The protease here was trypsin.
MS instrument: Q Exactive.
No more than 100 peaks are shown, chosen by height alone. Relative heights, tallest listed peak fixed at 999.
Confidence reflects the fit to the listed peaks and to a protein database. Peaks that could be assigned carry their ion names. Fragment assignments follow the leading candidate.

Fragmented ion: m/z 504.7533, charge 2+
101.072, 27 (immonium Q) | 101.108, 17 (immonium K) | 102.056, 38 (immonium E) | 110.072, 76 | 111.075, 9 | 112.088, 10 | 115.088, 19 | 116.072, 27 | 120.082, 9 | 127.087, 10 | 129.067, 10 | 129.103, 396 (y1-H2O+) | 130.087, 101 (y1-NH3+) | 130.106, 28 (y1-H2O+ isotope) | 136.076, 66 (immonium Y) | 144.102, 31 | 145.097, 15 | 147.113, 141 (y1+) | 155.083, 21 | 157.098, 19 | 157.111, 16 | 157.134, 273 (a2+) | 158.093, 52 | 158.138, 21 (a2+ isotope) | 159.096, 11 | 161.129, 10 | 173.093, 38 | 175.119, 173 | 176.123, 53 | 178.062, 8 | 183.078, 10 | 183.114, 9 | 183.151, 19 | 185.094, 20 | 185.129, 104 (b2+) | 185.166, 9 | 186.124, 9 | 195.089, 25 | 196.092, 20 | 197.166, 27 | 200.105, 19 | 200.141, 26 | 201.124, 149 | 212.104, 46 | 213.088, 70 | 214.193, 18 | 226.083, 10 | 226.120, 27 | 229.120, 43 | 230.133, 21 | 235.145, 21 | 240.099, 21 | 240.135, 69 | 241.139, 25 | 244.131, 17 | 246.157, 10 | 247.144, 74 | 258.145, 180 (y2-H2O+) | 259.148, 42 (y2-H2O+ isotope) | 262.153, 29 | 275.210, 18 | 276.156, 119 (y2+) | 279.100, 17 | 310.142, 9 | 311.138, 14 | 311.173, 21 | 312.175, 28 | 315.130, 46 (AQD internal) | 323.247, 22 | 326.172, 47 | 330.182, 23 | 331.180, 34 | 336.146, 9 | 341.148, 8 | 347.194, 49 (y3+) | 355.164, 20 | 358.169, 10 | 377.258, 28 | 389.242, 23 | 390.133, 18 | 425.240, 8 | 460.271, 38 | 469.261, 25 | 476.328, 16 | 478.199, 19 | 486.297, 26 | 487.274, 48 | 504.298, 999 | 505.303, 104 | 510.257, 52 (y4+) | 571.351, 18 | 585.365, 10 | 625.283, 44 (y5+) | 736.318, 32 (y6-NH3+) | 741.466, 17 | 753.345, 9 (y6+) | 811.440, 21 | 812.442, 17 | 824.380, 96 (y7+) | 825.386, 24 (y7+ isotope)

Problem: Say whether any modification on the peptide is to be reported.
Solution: No, there is none to report.

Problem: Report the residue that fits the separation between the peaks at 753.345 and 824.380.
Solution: A residue mass of 71.037, that of alanine (A), matches the observed gap of 71.035.

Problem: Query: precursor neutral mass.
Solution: Using (m/z − 1.00728) × 2, the mass is 1007.492 Da.

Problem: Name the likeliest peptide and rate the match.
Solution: ALAQDYAEK - 99%